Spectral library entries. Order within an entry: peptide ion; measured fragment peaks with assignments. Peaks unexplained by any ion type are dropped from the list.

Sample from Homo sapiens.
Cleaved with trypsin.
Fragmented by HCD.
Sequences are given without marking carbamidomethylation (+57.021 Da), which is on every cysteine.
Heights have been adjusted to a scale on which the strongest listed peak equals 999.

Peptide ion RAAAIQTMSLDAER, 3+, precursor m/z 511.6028
115.0875 27 int. AA-CO
143.0821 31 int. AA
173.1294 67 int. SL-CO
175.1198 171 y1
201.1240 26 int. SL
214.1196 31 int. AAA
242.1556 40 b5++
287.1370 26 y2-NH3
299.1813 27 b3
304.1629 27 y2
306.1864 57 b6++
316.1515 32 int. SLD
342.2258 86 a4
347.7049 94 b7-H2O++
356.7101 58 b7++
370.2213 577 b4
455.3106 232 a5
473.2021 30 y4-NH3
483.3058 679 b5
490.2276 414 y4
583.3701 74 a6
603.3124 275 y5
611.3652 392 b6
672.3333 40 y6-H2O
673.3240 30 y6-NH3
684.4167 106 a7
690.3447 999 y6
694.4029 205 b7-H2O
712.4136 291 b7
803.3759 29 y7-H2O
815.4626 25 a8
821.3849 260 y7
843.4518 47 b8
904.4239 42 y8-H2O
912.4750 55 b9-H2O
922.4329 345 y8
930.4898 27 b9
1033.4706 27 y9-NH3
How sure: 0.99

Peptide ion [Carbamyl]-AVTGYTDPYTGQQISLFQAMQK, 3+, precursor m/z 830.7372
173.1281 178 int. VT-CO
186.0878 119 int. GQ
186.1233 195 a2
201.1231 99 int. VT
214.1181 904 b2
258.1448 196 y2-NH3
265.1173 102 int. YT
275.1700 113 y2
276.1341 123 int. FQ
297.1554 421 b3-H2O
315.1636 151 b3
322.1413 141 int. TGY
354.1781 999 b4-H2O
362.1693 155 int. PYT
372.1857 133 b4
406.2114 405 y3
477.2485 527 y4
605.3145 122 y5
752.3737 667 y6
865.4517 218 y7
952.4825 990 y8
1378.7130 171 y12
How sure: 0.99

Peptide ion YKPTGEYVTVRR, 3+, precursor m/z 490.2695
136.0758 84 Imm-Y
171.1129 32 int. PT-CO
173.1284 14 int. VT-CO
175.1191 84 y1
199.1074 18 int. PT
201.1241 14 int. VT
275.1376 32 b2-NH3
292.1655 60 b2
385.1730 27 int. PTGE
393.2165 34 y10+++
397.2351 36 y6++
435.9142 25 y11+++
514.3098 28 y4-NH3
531.3365 25 y4
540.7939 97 y9++
580.3140 58 y10-H2O++
580.8097 72 y10-NH3++
589.3204 999 y10++
613.3791 18 y5-NH3
630.4062 15 y5
776.4398 19 y6-NH3
793.4673 16 y6
962.5035 24 y8-NH3
979.5283 17 y8
1063.5602 21 y9-NH3
How sure: 0.99

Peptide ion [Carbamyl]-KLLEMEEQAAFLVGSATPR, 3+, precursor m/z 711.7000
101.0715 128 Imm-Q
102.0555 133 Imm-E
120.0811 999 Imm-F
158.0923 96 y1-NH3
171.1126 94 int. TP-CO
175.1191 366 y1
199.1074 118 int. TP
215.1386 61 int. LE-CO
216.0982 60 int. GSA
233.1646 124 int. FL-CO
243.1344 54 int. LE
255.1448 255 y2-NH3
261.1589 58 int. FL
272.1720 162 y2
373.2193 91 y3
444.2569 72 y4
531.2911 177 y5
558.2717 165 b9++
570.2973 115 y6-H2O
588.3098 857 y6
658.3546 85 b5
669.3631 61 y7-H2O
687.3774 561 y7
787.3982 77 b6
800.4644 195 y8
947.5378 127 y9
1044.4952 80 b8
1115.5355 83 b9
1186.5757 193 b10
How sure: 0.90

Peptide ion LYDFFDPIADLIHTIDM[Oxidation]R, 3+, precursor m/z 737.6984
120.0812 190 Imm-F
136.0760 734 Imm-Y
175.1191 47 y1
183.1493 126 int. PI-CO
211.1446 65 int. PI
249.1602 999 a2
258.1567 298 y2-CH4SO
267.1491 63 int. FF-CO
277.1552 273 b2
279.0977 122 int. YD
282.1810 54 int. PIA
295.1442 44 int. FF
322.1547 528 y2
326.1704 47 int. DPI
392.1823 578 b3
397.2081 199 int. DPIA
410.1721 129 int. DFF
426.1684 80 int. YDF
437.1812 69 y3
510.2956 88 int. PIADL
525.2005 82 int. DFFD
550.2645 62 y4
587.3139 84 y5-CH4SO
600.8092 65 y10++
601.3142 65 y10++ isotope
623.3784 49 int. PIADLI
651.3110 160 y5
673.8765 198 y12-CH4SO++
696.8685 47 y12-H2O++
705.8748 635 y12++
724.3743 227 y6-CH4SO
731.3871 60 y13-CH4SO++
763.3891 194 y13++
788.3721 316 y6
836.9199 172 y14++
901.4545 120 y7
910.4599 92 y15++
910.9592 116 y15++ isotope
935.9758 71 y16-CH4SO++
950.5402 58 y8-CH4SO
967.9728 160 y16++
1014.5400 83 y8
1065.5667 76 y9-CH4SO
1129.5660 143 y9
1136.6028 152 y10-CH4SO
1200.6011 132 y10
1346.7485 81 y12-CH4SO
How sure: 0.99